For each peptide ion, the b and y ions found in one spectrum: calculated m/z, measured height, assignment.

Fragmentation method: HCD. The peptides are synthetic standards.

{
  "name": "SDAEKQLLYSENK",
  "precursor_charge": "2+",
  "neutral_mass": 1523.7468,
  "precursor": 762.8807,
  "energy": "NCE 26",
  "mass_to_charge": [147.113, 203.066, 261.156, 274.103, 390.198, 403.146, 477.230, 531.241, 561.811, 626.333, 640.294, 659.299, 661.851, 719.365, 753.378, 772.384, 866.462, 885.468, 994.520, 1048.531, 1122.615, 1135.563, 1251.658, 1264.606, 1322.695, 1378.649],
  "ab": [16.5, 14.4, 58.7, 27.8, 12.4, 33.0, 67.0, 13.4, 30.9, 17.5, 71.1, 32.0, 100.0, 8.2, 55.7, 39.2, 46.4, 42.3, 56.7, 36.1, 26.8, 6.2, 6.2, 12.4, 3.1, 5.2],
  "annotation": ["y1+", "b2+", "y2+", "b3+", "y3+", "b4+", "y4+", "b5+", "y9++", "y10++", "y5+", "b6+", "y11++", "y12++", "y6+", "b7+", "y7+", "b8+", "y8+", "b9+", "y9+", "b10+", "y10+", "b11+", "y11+", "b12+"]
}

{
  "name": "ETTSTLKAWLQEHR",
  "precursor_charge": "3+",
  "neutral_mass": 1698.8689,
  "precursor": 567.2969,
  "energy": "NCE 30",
  "mass_to_charge": [156.593, 175.119, 221.114, 231.098, 285.143, 312.178, 341.685, 434.725, 441.220, 470.243, 534.291, 566.306, 569.279, 590.833, 641.357, 682.363, 684.873, 694.856, 735.397, 761.404, 763.386, 785.920, 832.441, 868.442, 939.480, 1018.520, 1067.574, 1180.659],
  "ab": [4.0, 22.0, 1.0, 17.0, 7.0, 41.0, 14.0, 7.0, 40.0, 10.0, 43.0, 1.0, 100.0, 40.0, 52.0, 50.0, 80.0, 1.0, 88.0, 2.0, 1.0, 12.0, 4.0, 28.0, 39.0, 2.0, 9.0, 1.0],
  "annotation": ["y2++", "y1+", "y3++", "b2+", "y4++", "y2+", "y5++", "y6++", "y3+", "y7++", "y8++", "b10++", "y4+", "y9++", "y10++", "y5+", "y11++", "b12++", "y12++", "b7+", "b13++", "y13++", "b8+", "y6+", "y7+", "b9+", "y8+", "y9+"]
}

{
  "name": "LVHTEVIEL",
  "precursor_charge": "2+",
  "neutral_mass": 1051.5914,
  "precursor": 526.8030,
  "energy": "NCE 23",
  "mass_to_charge": [132.102, 213.160, 261.145, 340.192, 350.219, 374.229, 396.734, 451.266, 461.256, 580.309, 679.377, 792.461, 921.504],
  "ab": [62.0, 2.0, 30.0, 3.0, 4.0, 6.0, 9.0, 3.0, 23.0, 18.0, 82.0, 100.0, 100.0],
  "annotation": ["y1+", "b2+", "y2+", "b6++", "b3+", "y3+", "b7++", "b4+", "b8++", "b5+", "b6+", "b7+", "b8+"]
}

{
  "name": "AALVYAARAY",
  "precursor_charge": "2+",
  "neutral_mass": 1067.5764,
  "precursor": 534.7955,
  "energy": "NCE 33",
  "mass_to_charge": [143.081, 182.081, 253.118, 256.166, 355.234, 357.682, 409.219, 480.257, 551.294, 714.357, 813.425, 816.473, 926.509],
  "ab": [9.0, 11.0, 2.0, 36.0, 4.0, 2.0, 3.0, 10.0, 31.0, 100.0, 35.0, 2.0, 8.0],
  "annotation": ["b2+", "y1+", "y2+", "b3+", "b4+", "y6++", "y3+", "y4+", "y5+", "y6+", "y7+", "b8+", "y8+"]
}

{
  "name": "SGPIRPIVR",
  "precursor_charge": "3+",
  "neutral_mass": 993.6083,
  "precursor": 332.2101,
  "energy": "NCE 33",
  "mass_to_charge": [145.061, 175.119, 242.666, 274.187, 320.716, 377.258, 387.271, 425.785, 454.295, 484.324],
  "ab": [15.0, 31.0, 4.0, 6.0, 19.0, 100.0, 3.0, 67.0, 47.0, 49.0],
  "annotation": ["b2+", "y1+", "y4++", "y2+", "y5++", "y6++", "y3+", "y7++", "y8++", "y4+"]
}

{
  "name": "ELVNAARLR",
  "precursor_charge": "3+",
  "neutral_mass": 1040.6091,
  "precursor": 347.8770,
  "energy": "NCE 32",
  "mass_to_charge": [175.119, 243.134, 258.174, 288.203, 293.693, 342.202, 350.714, 400.248, 456.791, 515.341, 586.378, 700.421],
  "ab": [21.0, 1.0, 5.0, 8.0, 25.0, 20.0, 100.0, 89.0, 7.0, 3.0, 5.0, 6.0],
  "annotation": ["y1+", "b2+", "y4++", "y2+", "y5++", "b3+", "y6++", "y7++", "y8++", "y4+", "y5+", "y6+"]
}

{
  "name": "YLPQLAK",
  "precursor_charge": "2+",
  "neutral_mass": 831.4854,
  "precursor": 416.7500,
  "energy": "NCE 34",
  "mass_to_charge": [147.113, 218.150, 277.155, 278.676, 331.234, 459.293, 556.345, 669.429],
  "ab": [13.6, 12.5, 8.0, 20.5, 39.8, 11.4, 100.0, 3.4],
  "annotation": ["y1+", "y2+", "b2+", "y5++", "y3+", "y4+", "y5+", "y6+"]
}

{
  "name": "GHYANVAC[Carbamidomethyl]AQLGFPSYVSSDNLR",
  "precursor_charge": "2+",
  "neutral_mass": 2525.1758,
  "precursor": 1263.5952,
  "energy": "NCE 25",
  "mass_to_charge": [642.299, 691.337, 713.337, 873.367, 944.404, 1072.463, 1137.553, 1166.555, 1185.547, 1242.568, 1341.643, 1389.637, 1454.727],
  "ab": [28.6, 28.6, 14.3, 28.6, 14.3, 14.3, 100.0, 28.6, 42.8, 14.3, 57.1, 42.8, 28.6],
  "annotation": ["b6+", "y6+", "b7+", "b8+", "b9+", "b10+", "y10+", "y21++", "b11+", "b12+", "y12+", "b13+", "y13+"]
}

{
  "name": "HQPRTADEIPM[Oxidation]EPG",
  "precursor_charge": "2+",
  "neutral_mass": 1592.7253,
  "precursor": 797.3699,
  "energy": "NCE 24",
  "mass_to_charge": [173.092, 266.125, 302.135, 524.762, 546.223, 573.289, 646.806, 711.328, 728.840, 759.854, 788.349, 806.390, 935.433, 1048.517, 1292.605, 1328.615, 1421.648, 1456.674],
  "ab": [24.0, 31.0, 5.0, 7.0, 68.0, 6.0, 11.0, 92.0, 2.0, 5.0, 10.0, 9.0, 11.0, 100.0, 5.0, 25.0, 15.0, 3.0],
  "annotation": ["y2+", "b2+", "y3+", "b9++", "y5+", "b10++", "b11++", "b12++", "y13++", "b13++", "y7+", "b7+", "b8+", "b9+", "b11+", "y12+", "b12+", "y13+"]
}

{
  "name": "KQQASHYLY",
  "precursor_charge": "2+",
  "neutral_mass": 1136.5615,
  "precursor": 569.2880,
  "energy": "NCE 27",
  "mass_to_charge": [182.081, 257.161, 295.165, 340.677, 385.219, 422.209, 456.257, 458.229, 478.751, 505.241, 543.289, 595.287, 680.347, 682.320, 753.357, 843.411, 881.415, 956.495, 1009.474],
  "ab": [10.0, 3.0, 25.0, 39.0, 3.0, 100.0, 4.0, 4.0, 86.0, 2.0, 4.0, 5.0, 41.0, 4.0, 4.0, 28.0, 8.0, 4.0, 8.0],
  "annotation": ["y1+", "b2+", "y2+", "b6++", "b3+", "b7++", "b4+", "y3+", "b8++", "y8++", "b5+", "y4+", "b6+", "y5+", "y6+", "b7+", "y7+", "b8+", "y8+"]
}

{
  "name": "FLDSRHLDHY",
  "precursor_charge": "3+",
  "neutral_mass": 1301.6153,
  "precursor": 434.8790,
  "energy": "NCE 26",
  "mass_to_charge": [182.081, 261.160, 319.140, 376.187, 378.693, 434.167, 464.225, 492.749, 521.739, 561.278, 578.281, 684.310, 984.490],
  "ab": [10.0, 6.0, 9.0, 2.0, 1.0, 2.0, 28.0, 2.0, 100.0, 6.0, 67.0, 2.0, 3.0],
  "annotation": ["y1+", "b2+", "y2+", "b3+", "b6++", "y3+", "y7++", "b8++", "y8++", "b9++", "y9++", "y5+", "b8+"]
}

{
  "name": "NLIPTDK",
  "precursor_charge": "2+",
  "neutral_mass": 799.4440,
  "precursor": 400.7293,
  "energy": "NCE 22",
  "mass_to_charge": [147.113, 228.134, 230.624, 262.140, 287.166, 341.218, 363.187, 460.240, 573.324, 686.408],
  "ab": [2.0, 40.0, 2.0, 4.0, 2.0, 21.0, 3.0, 100.0, 72.0, 4.0],
  "annotation": ["y1+", "b2+", "y4++", "y2+", "y5++", "b3+", "y3+", "y4+", "y5+", "y6+"]
}

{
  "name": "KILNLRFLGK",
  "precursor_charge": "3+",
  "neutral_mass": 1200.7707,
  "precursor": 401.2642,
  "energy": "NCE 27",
  "mass_to_charge": [147.113, 204.134, 317.218, 369.753, 424.261, 443.287, 464.287, 469.313, 480.803, 499.829, 528.340, 537.345, 620.388, 733.472, 847.515, 960.599],
  "ab": [14.3, 23.8, 4.8, 1.6, 11.1, 3.2, 3.2, 3.2, 84.1, 3.2, 11.1, 100.0, 3.2, 4.8, 19.0, 4.8],
  "annotation": ["y1+", "y2+", "y3+", "b6++", "y7++", "b7++", "y4+", "b4+", "y8++", "b8++", "b9++", "y9++", "y5+", "y6+", "y7+", "y8+"]
}

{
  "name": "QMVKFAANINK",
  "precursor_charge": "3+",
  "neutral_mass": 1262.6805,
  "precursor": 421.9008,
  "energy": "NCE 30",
  "mass_to_charge": [147.113, 260.106, 261.156, 374.240, 453.264, 487.270, 488.283, 502.798, 559.320, 568.318, 630.357, 777.425, 905.520],
  "ab": [54.0, 4.0, 100.0, 38.0, 29.0, 2.0, 57.0, 12.0, 82.0, 7.0, 54.0, 59.0, 9.0],
  "annotation": ["y1+", "b2+", "y2+", "y3+", "y8++", "b4+", "y4+", "y9++", "y5+", "y10++", "y6+", "y7+", "y8+"]
}